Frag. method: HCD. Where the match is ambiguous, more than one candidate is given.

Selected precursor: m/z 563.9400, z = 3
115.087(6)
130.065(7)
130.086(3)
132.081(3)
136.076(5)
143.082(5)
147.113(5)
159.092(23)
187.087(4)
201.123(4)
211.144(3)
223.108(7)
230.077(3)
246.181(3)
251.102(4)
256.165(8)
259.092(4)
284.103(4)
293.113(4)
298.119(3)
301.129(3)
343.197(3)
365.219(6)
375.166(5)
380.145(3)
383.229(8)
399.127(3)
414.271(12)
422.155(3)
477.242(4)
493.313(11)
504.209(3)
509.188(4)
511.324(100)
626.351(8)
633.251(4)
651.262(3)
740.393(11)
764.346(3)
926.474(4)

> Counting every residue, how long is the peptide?
The peptide is 15 residues long.

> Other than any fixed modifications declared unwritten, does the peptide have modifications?
No, none to report.

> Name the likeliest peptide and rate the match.
#1 AAISYEEWNDPPAVK 0.99

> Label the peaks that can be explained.
115.087 [a(2)], 130.086 [y(1)-NH3], 136.076 [imm. Y], 143.082 [b(2)], 147.113 [y(1)], 159.092 [imm. W], 201.123 [internal-IS], 223.108 [internal-SY-CO], 230.077 [internal-ND], 246.181 [y(2)], 251.102 [internal-SY], 256.165 [b(3)], 259.092 [internal-EE], 293.113 [internal-YE], 301.129 [internal-WN], 343.197 [b(4)], 365.219 [internal-PPAV], 380.145 [internal-SYE], 414.271 [y(4)], 422.155 [internal-YEE], 509.188 [internal-SYEE], 511.324 [y(5)], 626.351 [y(6)], 740.393 [y(7)], 764.346 [b(7)], 926.474 [y(8)]

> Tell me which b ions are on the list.
b2, b3, b4 and b7.

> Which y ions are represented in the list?
y1, y2, y4, y5, y6, y7 and y8.

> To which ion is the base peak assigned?
The m/z 511.324 peak is y(5), meaning the last 5 residues (PPAVK), charge 1+.

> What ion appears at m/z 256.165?
The ion observed at m/z 256.165 is b(3). It represents the first 3 residues (AAI), charge 1+.